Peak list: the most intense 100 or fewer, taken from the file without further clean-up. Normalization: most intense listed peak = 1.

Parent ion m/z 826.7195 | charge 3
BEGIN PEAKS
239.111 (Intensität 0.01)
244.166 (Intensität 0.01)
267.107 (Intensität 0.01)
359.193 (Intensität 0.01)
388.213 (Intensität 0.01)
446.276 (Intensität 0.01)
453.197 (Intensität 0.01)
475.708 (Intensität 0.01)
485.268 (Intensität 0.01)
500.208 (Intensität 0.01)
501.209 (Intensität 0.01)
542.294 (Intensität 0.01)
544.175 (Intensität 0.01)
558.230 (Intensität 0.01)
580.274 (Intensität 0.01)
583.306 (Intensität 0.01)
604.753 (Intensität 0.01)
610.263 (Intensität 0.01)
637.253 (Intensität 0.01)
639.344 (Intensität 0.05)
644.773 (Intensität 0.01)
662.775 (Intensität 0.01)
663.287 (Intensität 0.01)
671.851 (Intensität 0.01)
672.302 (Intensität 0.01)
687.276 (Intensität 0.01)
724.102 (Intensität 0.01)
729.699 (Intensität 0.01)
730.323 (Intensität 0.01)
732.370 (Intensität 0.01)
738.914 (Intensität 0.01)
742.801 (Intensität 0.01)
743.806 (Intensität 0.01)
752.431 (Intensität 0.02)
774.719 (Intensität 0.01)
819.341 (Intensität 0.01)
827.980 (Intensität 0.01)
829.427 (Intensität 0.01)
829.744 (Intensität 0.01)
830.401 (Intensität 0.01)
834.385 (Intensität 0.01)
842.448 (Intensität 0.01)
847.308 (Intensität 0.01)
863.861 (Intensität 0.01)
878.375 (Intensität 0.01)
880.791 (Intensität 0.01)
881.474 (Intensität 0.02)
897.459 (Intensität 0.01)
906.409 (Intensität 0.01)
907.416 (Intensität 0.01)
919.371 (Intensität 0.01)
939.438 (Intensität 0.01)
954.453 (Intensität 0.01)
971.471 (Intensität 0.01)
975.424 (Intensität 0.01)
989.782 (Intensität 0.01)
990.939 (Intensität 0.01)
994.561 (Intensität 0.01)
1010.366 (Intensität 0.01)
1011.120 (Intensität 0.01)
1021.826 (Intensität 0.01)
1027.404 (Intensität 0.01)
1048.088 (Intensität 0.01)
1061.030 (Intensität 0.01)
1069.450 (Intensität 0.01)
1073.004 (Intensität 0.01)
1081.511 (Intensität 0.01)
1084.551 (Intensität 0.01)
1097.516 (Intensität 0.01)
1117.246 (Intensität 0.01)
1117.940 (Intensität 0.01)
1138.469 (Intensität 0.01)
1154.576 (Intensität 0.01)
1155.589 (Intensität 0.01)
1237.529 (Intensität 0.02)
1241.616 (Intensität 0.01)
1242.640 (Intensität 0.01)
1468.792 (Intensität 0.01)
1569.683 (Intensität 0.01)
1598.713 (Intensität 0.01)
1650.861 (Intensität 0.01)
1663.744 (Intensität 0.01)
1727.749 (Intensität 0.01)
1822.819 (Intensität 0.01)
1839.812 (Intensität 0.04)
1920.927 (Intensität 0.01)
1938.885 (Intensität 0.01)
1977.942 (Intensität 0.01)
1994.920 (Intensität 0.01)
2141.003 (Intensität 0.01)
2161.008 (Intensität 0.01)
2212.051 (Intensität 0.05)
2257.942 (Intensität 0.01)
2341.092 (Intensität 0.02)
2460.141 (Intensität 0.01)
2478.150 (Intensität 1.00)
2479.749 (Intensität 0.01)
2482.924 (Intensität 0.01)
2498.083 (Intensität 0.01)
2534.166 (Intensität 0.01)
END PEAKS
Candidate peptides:
- HEAYGEC[Carbamidomethyl]YKVSC[Carbamidomethyl]LEIPGPSGPK - 90%
Modified residues: carbamidomethylation on C7 and carbamidomethylation on C12
Chemical formula: C108H164N28O35S2
Calculated mass: 2477.1355 Da
Mass error: +0.5 ppm
Cleavages seen: 19 of 21
Taxon: Homo sapiens
Measured neutral mass: 2477.137 Da
Stretches of unproven order: S19-G20, P21-K22
Peak labels: 2478.150: prec+, 639.344: y7+, 2212.051: y20+, 1839.812: b15+, 1237.529: b10+, 881.474: y9+, 752.431: y8+, 2341.092: y21+, 267.107: b2+, 2141.003: y19+, 994.561: y10+, 501.209: b4+, 1138.469: b9+, 687.276: b6+, 1010.366: b8+, 1977.942: y18+, 1241.616: y12+, 610.263: b10-H2O++, 863.861: b14++, 847.308: b7+, 542.294: y6+, 1468.792: y14+, 1920.927: y17+, 1154.576: y11+, 485.268: y5+, 742.801: b12++, 558.230: b5+, 244.166: y2+, 239.111: a2+, 662.775: b11++, 1097.516: y20-H2O++, 388.213: y4+

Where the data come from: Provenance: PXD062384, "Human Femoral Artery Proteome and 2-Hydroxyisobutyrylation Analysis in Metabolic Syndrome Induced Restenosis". Species of origin: Homo sapiens. Digestion enzyme: trypsin. Mass spectrometer used: timsTOF Pro. Peaks come from MaxQuant's processed lists, in which most multiply charged fragments are given as 1+.